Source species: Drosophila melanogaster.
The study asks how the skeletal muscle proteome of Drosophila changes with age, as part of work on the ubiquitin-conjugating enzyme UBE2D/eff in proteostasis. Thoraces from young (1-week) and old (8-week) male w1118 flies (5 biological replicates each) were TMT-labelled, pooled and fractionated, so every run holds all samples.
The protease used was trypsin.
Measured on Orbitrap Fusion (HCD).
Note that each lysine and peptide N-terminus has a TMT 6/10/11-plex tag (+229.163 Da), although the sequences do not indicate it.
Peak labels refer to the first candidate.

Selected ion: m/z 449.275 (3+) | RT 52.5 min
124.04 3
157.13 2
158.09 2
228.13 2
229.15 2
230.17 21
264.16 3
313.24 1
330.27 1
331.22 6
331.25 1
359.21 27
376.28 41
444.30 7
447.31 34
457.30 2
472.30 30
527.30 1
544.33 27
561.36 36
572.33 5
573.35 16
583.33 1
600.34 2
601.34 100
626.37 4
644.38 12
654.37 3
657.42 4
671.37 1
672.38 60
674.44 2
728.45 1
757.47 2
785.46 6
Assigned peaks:
376.28	y1
447.31	y2
561.36	y3
674.44	y4
359.21	b1
472.30	b2
601.34	b3
672.38	b4
785.46	b5
544.33	y3-NH3
657.42	y4-NH3
728.45	y5-NH3
583.33	b3-H2O
654.37	b4-H2O
331.22	a1
444.30	a2
573.35	a3
644.38	a4
757.47	a5
228.13	int LN
230.17	cleaved tag
Match: ELEALNAK
Conf.: confident
Molecular formula: C54[13C]8H106N12[15N]2O18
Calculated monoisotopic mass: 1344.8019 Da
Intensity explained: 93%
Bond coverage: 7 of 7
Order not fixed by the main ion series: none